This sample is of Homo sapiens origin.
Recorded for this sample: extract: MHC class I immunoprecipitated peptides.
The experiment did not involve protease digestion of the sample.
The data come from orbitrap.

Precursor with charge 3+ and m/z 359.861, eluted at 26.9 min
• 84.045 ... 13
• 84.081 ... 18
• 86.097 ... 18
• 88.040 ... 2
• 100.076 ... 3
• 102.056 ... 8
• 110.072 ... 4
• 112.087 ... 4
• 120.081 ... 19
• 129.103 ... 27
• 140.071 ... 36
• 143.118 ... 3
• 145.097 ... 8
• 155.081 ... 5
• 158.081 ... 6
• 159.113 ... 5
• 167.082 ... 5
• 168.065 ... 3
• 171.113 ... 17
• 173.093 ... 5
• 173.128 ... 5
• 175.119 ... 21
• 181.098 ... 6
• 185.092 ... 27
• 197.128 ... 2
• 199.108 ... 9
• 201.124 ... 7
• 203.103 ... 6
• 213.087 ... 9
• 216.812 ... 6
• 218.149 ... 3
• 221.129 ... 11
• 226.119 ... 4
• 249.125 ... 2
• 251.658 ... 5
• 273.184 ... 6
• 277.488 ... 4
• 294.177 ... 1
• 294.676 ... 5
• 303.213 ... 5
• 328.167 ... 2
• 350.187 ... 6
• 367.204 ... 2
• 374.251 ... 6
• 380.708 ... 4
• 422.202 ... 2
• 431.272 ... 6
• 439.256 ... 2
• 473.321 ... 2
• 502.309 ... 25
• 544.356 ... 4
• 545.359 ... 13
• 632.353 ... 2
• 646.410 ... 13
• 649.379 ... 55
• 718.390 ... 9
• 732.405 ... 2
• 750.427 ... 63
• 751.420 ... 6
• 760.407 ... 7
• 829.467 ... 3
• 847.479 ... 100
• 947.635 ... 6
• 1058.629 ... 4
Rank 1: ETPTFAQKR (99%)
Monoisotopic mass: 1076.5615 Da; Bond coverage: 7 of 8; Measured neutral mass: 1076.561 Da; Stretches of unproven order: E1-T2
Fragment assignments: 175.119: y_1, 303.213: y_2, 431.272: y_3, 502.309: y_4, 251.658: y_4++, 649.379: y_5, 750.427: y_6, 847.479: y_7, 632.353: y_5-NH3, 367.204: y_6-NH3++, 829.467: y_7-H2O, 213.087: b_2-H2O, 102.056: a_1, 203.103: a_2, 171.113: int TP-CO, 181.098: int TP-H2O, 199.108: int TP, 221.129: int TF-CO, 249.125: int TF, 84.045: E-H2O immonium, 84.081: K-NH3 immonium, 112.087: R-NH3 immonium, 120.081: F immonium